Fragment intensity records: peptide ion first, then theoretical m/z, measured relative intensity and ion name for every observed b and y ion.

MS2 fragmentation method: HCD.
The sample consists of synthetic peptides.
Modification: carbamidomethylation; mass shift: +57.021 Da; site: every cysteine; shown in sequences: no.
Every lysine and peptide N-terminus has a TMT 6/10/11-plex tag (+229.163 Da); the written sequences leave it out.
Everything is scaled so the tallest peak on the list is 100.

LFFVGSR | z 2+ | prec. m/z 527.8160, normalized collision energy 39
[637.391,100] (b3)
[175.119,84] (y1)
[490.323,77] (b2)
[343.254,72] (b1)
[712.378,57] (y6)
[736.460,32] (b4)
[793.481,28] (b5)
[565.309,24] (y5)
[880.513,17] (b6)
[418.241,16] (y4)
[319.172,15] (y3)
[262.151,6] (y2)

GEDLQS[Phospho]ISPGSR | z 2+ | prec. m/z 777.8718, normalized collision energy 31
[531.261,100] (b3)
[416.234,68] (b2)
[175.119,49] (y1)
[616.341,34] (y6)
[503.257,25] (y5)
[287.192,21] (b1)
[644.345,21] (b4)
[772.404,17] (b5)

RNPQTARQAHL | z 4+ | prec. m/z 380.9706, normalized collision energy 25
[463.927,100] (b10+++)
[418.241,20] (b9+++)
[348.201,16] (y6++)
[132.102,11] (y1)
[449.259,7] (b6++)
[394.562,5] (b8+++)
[626.857,5] (b9++)
[250.661,4] (b2++)
[511.281,3] (y9++)
[269.161,2] (y2)
[351.875,2] (b7+++)
[363.216,2] (b4++)
[398.725,2] (y7++)
[413.740,1] (b5++)

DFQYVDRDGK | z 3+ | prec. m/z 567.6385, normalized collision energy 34
[352.716,100] (y4++)
[433.297,57] (y2)
[620.324,56] (b3)
[678.859,52] (y9++)
[345.197,46] (b1)
[548.324,42] (y3)
[376.276,36] (y1)
[783.387,30] (b4)
[634.809,29] (b8++)
[997.483,22] (b6)
[577.296,18] (b7++)
[704.425,11] (y4)
[492.266,10] (b2)
[882.456,8] (b5)
[410.230,7] (y5++)
[541.296,7] (y7++)

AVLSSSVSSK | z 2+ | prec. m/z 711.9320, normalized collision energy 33
[400.276,100] (b2)
[376.276,85] (y1)
[301.207,78] (b1)
[910.504,72] (y7)
[1023.588,65] (y8)
[550.340,59] (y3)
[513.360,49] (b3)
[736.440,39] (y5)
[823.472,39] (y6)
[1122.657,39] (y9)
[600.392,34] (b4)
[649.408,31] (y4)
[463.308,30] (y2)
[687.424,26] (b5)
[774.456,26] (b6)
[873.524,25] (b7)
[960.556,16] (b8)

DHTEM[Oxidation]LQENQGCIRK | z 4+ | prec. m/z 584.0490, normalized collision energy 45
[482.256,100] (b2)
[345.197,95] (b1)
[241.632,65] (b2++)
[376.276,64] (y1)
[356.677,51] (b4++)
[292.156,45] (b3++)
[712.346,36] (b4)
[430.195,34] (b5++)
[617.332,30] (y8++)
[552.811,29] (y7++)
[681.362,27] (y9++)
[583.304,19] (b3)
[737.904,11] (y10++)
[495.789,10] (y6++)
[431.760,9] (y5++)
[859.382,7] (b5)
[862.513,7] (y5)
[1104.615,5] (y7)
[1233.657,5] (y8)
[323.234,4] (y3++)
[266.692,3] (y2++)
[532.377,3] (y2)

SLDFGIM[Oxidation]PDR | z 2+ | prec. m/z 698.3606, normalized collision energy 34
[545.313,100] (b3)
[175.119,95] (y1)
[749.403,78] (b5)
[862.487,43] (b6)
[317.202,30] (b1)
[387.199,21] (y3)
[692.382,19] (b4)
[430.286,14] (b2)
[851.408,7] (y7)
[1009.523,4] (b7)
[1221.602,3] (b9)
[290.146,1] (y2)
[534.234,1] (y4)
[704.340,1] (y6)
[966.435,1] (y8)

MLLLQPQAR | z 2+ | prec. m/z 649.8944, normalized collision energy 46
[587.379,100] (b3)
[474.295,95] (b2)
[361.211,73] (b1)
[175.119,46] (y1)
[471.267,31] (y4)
[700.463,29] (b4)
[712.410,10] (y6)
[828.521,10] (b5)
[246.156,9] (y2)
[825.494,8] (y7)
[938.578,8] (y8)
[599.326,5] (y5)
[374.215,2] (y3)

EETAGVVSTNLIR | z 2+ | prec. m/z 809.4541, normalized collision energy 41
[175.119,100] (y1)
[717.362,97] (b5)
[816.430,87] (b6)
[359.213,57] (b1)
[488.255,49] (b2)
[589.303,32] (b3)
[915.498,28] (b7)
[660.340,26] (b4)
[958.568,16] (y9)
[1130.653,16] (y11)
[1029.605,15] (y10)
[288.203,12] (y2)
[401.287,12] (y3)
[703.410,12] (y6)
[1259.695,12] (y12)
[802.478,11] (y7)
[1217.621,8] (b10)
[515.330,7] (y4)
[1002.531,7] (b8)
[901.547,5] (y8)
[1103.578,2] (b9)

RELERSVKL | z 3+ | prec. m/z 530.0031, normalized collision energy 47
[489.360,100] (y2)
[386.271,56] (b1)
[675.460,55] (y4)
[757.441,32] (b4)
[416.284,30] (y5++)
[588.428,29] (y3)
[457.274,27] (b5++)
[537.348,25] (y7++)
[379.224,21] (b4++)
[515.314,21] (b2)
[258.161,18] (b2++)
[550.325,17] (b7++)
[1099.642,16] (b7)
[193.639,15] (b1++)
[601.869,14] (y8++)
[628.398,14] (b3)
[480.806,12] (y6++)
[132.102,9] (y1)
[500.790,9] (b6++)
[314.703,5] (b3++)

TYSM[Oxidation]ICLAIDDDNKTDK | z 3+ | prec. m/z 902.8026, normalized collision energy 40
[376.276,100] (y1)
[532.329,48] (y5++)
[331.218,44] (b1)
[581.313,41] (b3)
[494.281,28] (b2)
[647.356,26] (y7++)
[589.843,25] (y6++)
[592.350,23] (y3)
[728.349,16] (b4)
[491.303,12] (y2)
[1063.651,12] (y5)
[1408.732,11] (y8)
[704.870,8] (y8++)
[475.308,7] (y4++)
[841.433,7] (b5)
[853.472,7] (y11++)
[1178.678,7] (y6)
[1293.705,7] (y7)
[761.412,6] (y9++)
[796.930,6] (y10++)
[933.488,6] (y12++)
[1001.463,6] (b6)
[1521.816,6] (y9)
[949.608,5] (y4)
[1185.585,4] (b8)
[1114.547,3] (b7)

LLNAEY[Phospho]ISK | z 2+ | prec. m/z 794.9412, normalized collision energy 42
[343.254,100] (b1)
[463.308,50] (y2)
[456.338,45] (b2)
[570.381,45] (b3)
[376.276,44] (y1)
[770.461,30] (b5)
[576.392,20] (y3)
[641.418,18] (b4)
[1013.491,12] (b6)
[819.422,9] (y4)
[1019.501,7] (y6)
[1133.544,4] (y7)
[948.464,3] (y5)
[1246.628,3] (y8)
[1126.575,2] (b7)
[1213.607,2] (b8)